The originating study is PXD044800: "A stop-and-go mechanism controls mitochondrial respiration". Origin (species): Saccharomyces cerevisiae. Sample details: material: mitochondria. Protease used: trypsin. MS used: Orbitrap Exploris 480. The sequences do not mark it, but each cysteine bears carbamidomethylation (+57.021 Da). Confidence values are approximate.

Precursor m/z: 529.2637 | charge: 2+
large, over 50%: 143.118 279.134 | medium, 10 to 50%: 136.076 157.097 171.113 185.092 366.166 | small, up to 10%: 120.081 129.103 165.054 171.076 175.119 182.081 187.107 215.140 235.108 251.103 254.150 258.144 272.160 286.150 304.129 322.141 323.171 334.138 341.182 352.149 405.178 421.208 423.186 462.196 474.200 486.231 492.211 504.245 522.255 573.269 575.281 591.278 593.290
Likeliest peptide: GITSYAVSPY - very high
Modifications: none
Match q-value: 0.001
Protein: Cytochrome b-c1 complex subunit 8, mitochondrial (QCR8, P08525)
Protein positions: 23-32
Protein's organism: Saccharomyces cerevisiae
Cleavage: one end was not made by the enzyme
Assigned peaks: 182.08 is y1+; 279.13 is y2+; 366.17 is y3+; 171.11 is b2+; 272.16 is b3+; 522.26 is b5+; 593.29 is b6+; 254.15 is b3-H2O+; 341.18 is b4-H2O+; 504.25 is b5-H2O+; 575.28 is b6-H2O+; 143.12 is a2+; 157.10 is int(SP-CO); 185.09 is int(SP); 187.11 is int(VS); 215.14 is int(IT); 235.11 is int(YA); 251.10 is int(SY); 258.14 is int(AVS); 304.13 is int(SYA-H2O); 322.14 is int(SYA); 334.14 is int(TSY-H2O); 352.15 is int(TSY); 421.21 is int(SYAV); 423.19 is int(TSYA); 136.08 is Y immonium